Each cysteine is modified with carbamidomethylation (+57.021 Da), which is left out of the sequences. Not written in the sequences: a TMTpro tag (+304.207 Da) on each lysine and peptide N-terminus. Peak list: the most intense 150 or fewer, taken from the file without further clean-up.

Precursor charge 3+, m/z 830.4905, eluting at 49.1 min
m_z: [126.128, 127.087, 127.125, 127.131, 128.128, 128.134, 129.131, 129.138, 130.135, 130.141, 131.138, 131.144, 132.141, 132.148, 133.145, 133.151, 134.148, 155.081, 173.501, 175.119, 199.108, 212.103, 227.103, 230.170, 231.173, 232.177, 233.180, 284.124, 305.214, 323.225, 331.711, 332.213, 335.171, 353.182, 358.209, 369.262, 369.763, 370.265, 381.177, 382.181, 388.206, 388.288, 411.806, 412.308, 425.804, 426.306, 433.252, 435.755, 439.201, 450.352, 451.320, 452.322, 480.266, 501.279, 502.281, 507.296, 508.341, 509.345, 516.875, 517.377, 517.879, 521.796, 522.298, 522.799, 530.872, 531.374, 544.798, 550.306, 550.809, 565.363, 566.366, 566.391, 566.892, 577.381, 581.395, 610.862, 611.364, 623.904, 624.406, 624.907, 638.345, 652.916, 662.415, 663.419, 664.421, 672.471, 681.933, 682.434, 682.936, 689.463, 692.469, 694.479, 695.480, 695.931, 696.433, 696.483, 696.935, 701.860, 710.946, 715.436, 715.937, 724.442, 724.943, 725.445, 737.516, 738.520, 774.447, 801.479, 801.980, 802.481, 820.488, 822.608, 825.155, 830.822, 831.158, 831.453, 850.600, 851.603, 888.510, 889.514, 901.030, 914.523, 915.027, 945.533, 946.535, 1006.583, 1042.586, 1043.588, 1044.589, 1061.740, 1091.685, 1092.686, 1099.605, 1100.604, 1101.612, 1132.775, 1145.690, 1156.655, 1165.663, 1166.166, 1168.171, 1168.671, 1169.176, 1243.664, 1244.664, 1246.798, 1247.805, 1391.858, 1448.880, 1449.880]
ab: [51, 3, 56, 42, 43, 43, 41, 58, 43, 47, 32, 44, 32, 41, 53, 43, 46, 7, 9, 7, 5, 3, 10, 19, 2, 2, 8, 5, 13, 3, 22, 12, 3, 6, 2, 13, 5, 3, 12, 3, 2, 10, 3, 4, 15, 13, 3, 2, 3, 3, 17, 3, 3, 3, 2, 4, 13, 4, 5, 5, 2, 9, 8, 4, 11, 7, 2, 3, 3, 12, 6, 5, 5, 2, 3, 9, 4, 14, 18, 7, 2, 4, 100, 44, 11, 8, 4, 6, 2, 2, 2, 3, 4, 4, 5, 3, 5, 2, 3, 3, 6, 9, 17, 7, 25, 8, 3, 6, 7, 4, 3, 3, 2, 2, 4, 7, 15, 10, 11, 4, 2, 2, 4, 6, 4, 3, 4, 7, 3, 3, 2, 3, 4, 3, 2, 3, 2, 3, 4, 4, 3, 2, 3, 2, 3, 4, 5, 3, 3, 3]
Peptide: KLPLADGSGPGPEPGGK
P(correct): 99%
PTMs: only the fixed ones
Molecular formula: C93[13C]21H188N22[15N]6O32
Calculated mass: 2488.4471 Da
Precursor mass error: +1.0 ppm
Matched intensity: 82%
Bond coverage: 13 of 16
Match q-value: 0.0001
Protein's organism: Rattus norvegicus
Residues whose order the peaks leave open: P3-L4, G7-S8, P12-E13
Labelled peaks:
y4: 662.415
reporter: 129.138
reporter: 127.125
reporter: 133.145
reporter: 126.128
reporter: 130.141
reporter: 134.148
y4 M+1: 663.419
reporter: 131.144
reporter: 130.135
reporter: 128.128
reporter: 128.134
reporter: 133.151
reporter: 127.131
reporter: 129.131
reporter: 132.148
reporter: 132.141
reporter: 131.138
b1: 737.516
y4++: 331.711
b6++ M+1: 624.406
y1: 451.320
b2: 850.600
b2++: 425.804
b6++: 623.904
b2++ M+1: 426.306
b1++: 369.262
y2: 508.341
intact tag: 305.214
y3: 565.363
y4++ M+1: 332.213
internal PGPE: 381.177
b4++: 530.872
y4 M+2: 664.421
y6: 888.510
b2 M+1: 851.603
internal PE: 227.103
y8++: 521.796
b9++: 724.442
b1 M+1: 738.520
y8++ M+1: 522.298
internal GP: 155.081
b6++ M+2: 624.907
b4++ M+1: 531.374
b11++ M+1: 801.980
y7: 945.533
y3 M+1: 566.366
b11++: 801.479
b8++ M+1: 696.433
internal GPE: 284.124
b5++: 566.391
b6 M+1: 1247.805
internal PE-CO: 199.108
b5++ M+1: 566.892
b8++ M+2: 696.935
b1++ M+1: 369.763
y9: 1099.605
y6 M+1: 889.514
y8: 1042.586
y2 M+1: 509.345
y8++ M+2: 522.799
b11++ M+2: 802.481
y7 M+1: 946.535
b6: 1246.798
b8++: 695.931
b13++ M+1: 915.027
y9++ M+1: 550.809
b9-H2O++: 715.436
internal GP-CO: 127.087
internal PGPE M+1: 382.181
y9++: 550.306
y11 M+1: 1244.664
y1 M+1: 452.322
b1++ M+2: 370.265
y9 M+1: 1100.604
internal GPG: 212.103
a2: 822.608
y11: 1243.664
b13++: 914.523
y6-H2O++: 435.755
y9 M+2: 1101.612

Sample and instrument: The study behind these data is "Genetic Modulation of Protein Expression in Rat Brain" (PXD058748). Taxonomy: Rattus norvegicus. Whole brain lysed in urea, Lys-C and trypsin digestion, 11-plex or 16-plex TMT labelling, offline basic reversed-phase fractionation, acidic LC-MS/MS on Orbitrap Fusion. Experimental condition: material: whole brain. Protein cleavage by trypsin. For these measurements the instrument was Orbitrap Fusion and fragmentation was done by HCD.